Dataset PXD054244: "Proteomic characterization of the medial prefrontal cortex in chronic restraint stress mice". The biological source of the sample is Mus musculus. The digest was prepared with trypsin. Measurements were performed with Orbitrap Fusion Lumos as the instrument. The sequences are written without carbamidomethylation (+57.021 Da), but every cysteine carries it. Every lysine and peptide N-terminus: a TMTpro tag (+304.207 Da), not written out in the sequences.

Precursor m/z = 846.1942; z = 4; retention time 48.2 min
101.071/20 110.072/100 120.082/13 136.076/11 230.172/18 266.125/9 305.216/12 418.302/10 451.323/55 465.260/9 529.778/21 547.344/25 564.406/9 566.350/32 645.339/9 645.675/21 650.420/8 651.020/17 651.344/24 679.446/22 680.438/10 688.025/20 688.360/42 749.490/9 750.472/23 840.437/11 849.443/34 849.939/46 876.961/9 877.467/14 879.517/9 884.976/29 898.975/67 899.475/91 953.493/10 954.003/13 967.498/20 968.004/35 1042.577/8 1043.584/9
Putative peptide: LEPFCTQRPYTVHQMFYEALDK (99%)
Mods: only the fixed ones | Formula: C142[13C]14H235N33[15N]4O42S2 | Monoisotopic mass: 3380.7183 Da | Precursor mass error: +8.7 ppm | Backbone bonds with an ion: 11 of 21 | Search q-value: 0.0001 | Taxon: Mus musculus
Marked peaks: imm. Q (101.07), imm. H (110.07), imm. F (120.08), imm. Y (136.08), internal HQ (266.13), whole tag (305.22), b1 (418.30), y1 (451.32), b2 (547.34), y2 (566.35), b13+++ (645.34), b13+++ M+1 (645.68), b14+++ (688.03), b14+++ M+1 (688.36), y4 (750.47), b11-H2O++ (840.44), b11++ (849.44), b11++ M+1 (849.94), y5 (879.52), b12++ (898.98), b12++ M+1 (899.48), b13++ (967.50), b13++ M+1 (968.00), y6 (1042.58), y6 M+1 (1043.58)